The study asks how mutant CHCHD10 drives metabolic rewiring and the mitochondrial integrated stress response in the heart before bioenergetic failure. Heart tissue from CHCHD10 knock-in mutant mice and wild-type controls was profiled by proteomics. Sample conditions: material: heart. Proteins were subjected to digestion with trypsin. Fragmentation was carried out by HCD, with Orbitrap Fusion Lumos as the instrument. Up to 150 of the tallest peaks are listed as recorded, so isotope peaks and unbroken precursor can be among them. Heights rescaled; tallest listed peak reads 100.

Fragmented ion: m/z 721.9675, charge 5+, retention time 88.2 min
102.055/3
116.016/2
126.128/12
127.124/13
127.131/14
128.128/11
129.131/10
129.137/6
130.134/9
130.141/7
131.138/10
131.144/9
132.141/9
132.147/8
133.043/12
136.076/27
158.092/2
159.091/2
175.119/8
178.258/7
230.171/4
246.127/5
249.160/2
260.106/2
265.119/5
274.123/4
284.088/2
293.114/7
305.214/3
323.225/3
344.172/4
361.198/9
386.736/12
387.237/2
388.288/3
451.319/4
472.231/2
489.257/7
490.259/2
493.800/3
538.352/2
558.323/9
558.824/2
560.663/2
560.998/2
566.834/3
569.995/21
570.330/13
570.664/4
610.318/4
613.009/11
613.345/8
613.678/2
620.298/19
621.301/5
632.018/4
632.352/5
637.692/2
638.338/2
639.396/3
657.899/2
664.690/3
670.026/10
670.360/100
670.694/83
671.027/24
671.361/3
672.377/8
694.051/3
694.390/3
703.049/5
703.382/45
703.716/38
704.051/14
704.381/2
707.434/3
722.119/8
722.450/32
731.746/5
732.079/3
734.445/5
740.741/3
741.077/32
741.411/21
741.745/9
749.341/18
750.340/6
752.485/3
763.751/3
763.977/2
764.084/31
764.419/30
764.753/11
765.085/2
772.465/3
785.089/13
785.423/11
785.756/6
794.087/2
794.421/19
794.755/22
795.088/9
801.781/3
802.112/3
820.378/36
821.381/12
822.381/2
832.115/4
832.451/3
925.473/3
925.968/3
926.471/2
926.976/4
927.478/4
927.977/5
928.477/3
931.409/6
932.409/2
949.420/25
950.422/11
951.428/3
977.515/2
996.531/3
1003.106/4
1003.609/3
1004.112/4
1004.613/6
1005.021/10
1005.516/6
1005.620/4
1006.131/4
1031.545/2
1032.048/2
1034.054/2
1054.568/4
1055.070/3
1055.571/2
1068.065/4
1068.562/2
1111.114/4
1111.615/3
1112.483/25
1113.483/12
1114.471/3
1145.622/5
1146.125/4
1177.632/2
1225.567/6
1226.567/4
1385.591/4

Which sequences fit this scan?
(+304.21)-RVPDITEC(+57.02)K(+304.21)EGDVLC(+57.02)IYEAEMQWR
Confidence: 0.99

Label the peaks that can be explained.
102.055 (immonium E), 126.128 (reporter ion), 127.124 (reporter ion), 127.131 (reporter ion), 128.128 (reporter ion), 129.131 (reporter ion), 129.137 (reporter ion), 130.134 (reporter ion), 130.141 (reporter ion), 131.138 (reporter ion), 131.144 (reporter ion), 132.141 (reporter ion), 132.147 (reporter ion), 133.043 (immonium C(cam)), 136.076 (immonium Y), 158.092 (y1-NH3), 159.091 (immonium W), 175.119 (y1), 246.127 (internal LC(+57.02)-CO), 260.106 (internal MQ), 265.119 (internal YE-CO), 274.123 (internal LC(+57.02)), 293.114 (internal YE), 305.214 (cleaved tag), 344.172 (y2-NH3), 361.198 (y2), 386.736 (b4++), 387.237 (b4++ iso1), 472.231 (y3-NH3), 489.257 (y3), 490.259 (y3 iso1), 493.800 (b6++), 558.323 (b7++), 558.824 (b7++ iso1), 569.995 (b9+++), 570.330 (b9+++ iso1), 570.664 (b9+++ iso2), 613.009 (b10+++), 613.345 (b10+++ iso1), 613.678 (b10+++ iso2), 620.298 (y4), 621.301 (y4 iso1), 632.018 (b11+++), 632.352 (b11+++ iso1), 638.338 (b8++), 670.360 (b12+++), 670.694 (b12+++ iso1), 671.027 (b12+++ iso2), 671.361 (b12+++ iso3), 703.382 (b13+++), 703.716 (b13+++ iso1), 704.051 (b13+++ iso2), 704.381 (b13+++ iso3), 741.077 (b14+++), 741.411 (b14+++ iso1), 741.745 (b14+++ iso2), 749.341 (y5), 750.340 (y5 iso1), 772.465 (b4), 794.421 (b15+++), 794.755 (b15+++ iso1), 795.088 (b15+++ iso2), 820.378 (y6), 821.381 (y6 iso1), 822.381 (y6 iso2), 832.115 (b16+++), 832.451 (b16+++ iso1), 931.409 (y7-H2O), 932.409 (y7-H2O iso1), 949.420 (y7), 950.422 (y7 iso1), 951.428 (y7 iso2), 996.531 (b12-NH3++), 1054.568 (b13++), 1055.070 (b13++ iso1), 1055.571 (b13++ iso2), 1111.114 (b14++), 1111.615 (b14++ iso1), 1112.483 (y8), 1113.483 (y8 iso1), 1225.567 (y9), 1226.567 (y9 iso1), 1385.591 (y10)